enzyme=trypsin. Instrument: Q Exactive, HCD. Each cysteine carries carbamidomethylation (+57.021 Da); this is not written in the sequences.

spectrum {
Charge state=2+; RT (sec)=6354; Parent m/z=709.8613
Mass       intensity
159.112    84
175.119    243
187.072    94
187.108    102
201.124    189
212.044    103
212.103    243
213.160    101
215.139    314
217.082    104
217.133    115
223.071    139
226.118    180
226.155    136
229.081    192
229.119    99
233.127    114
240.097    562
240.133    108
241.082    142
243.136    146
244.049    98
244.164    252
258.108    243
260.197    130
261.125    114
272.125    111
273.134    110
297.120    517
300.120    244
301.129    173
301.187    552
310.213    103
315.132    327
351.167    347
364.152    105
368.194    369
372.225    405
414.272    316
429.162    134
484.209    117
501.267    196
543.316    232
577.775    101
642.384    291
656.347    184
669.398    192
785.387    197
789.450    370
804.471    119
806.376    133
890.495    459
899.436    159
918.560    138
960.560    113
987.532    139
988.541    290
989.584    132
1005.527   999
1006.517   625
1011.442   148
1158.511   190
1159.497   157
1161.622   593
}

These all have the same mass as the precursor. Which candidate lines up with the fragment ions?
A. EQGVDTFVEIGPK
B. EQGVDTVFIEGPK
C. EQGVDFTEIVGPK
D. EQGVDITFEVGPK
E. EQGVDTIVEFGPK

Selected: A, EQGVDTFVEIGPK.

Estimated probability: 0.99
Annotation:
201.124  int(VE-CO)
215.139  int(EI-CO)
217.082  int(DT)
226.155  y2-H2O
229.119  int(VE)
240.097  b2-H2O
241.082  b2-NH3
243.136  int(EI)
244.164  y2
258.108  b2
272.125  int(GVD)
297.120  b3-H2O
301.187  y3
315.132  b3
364.152  int(DTF)
414.272  y4
543.316  y5
642.384  y6
789.450  y7
890.495  y8
987.532  y9-H2O
1005.527  y9
1161.622  y11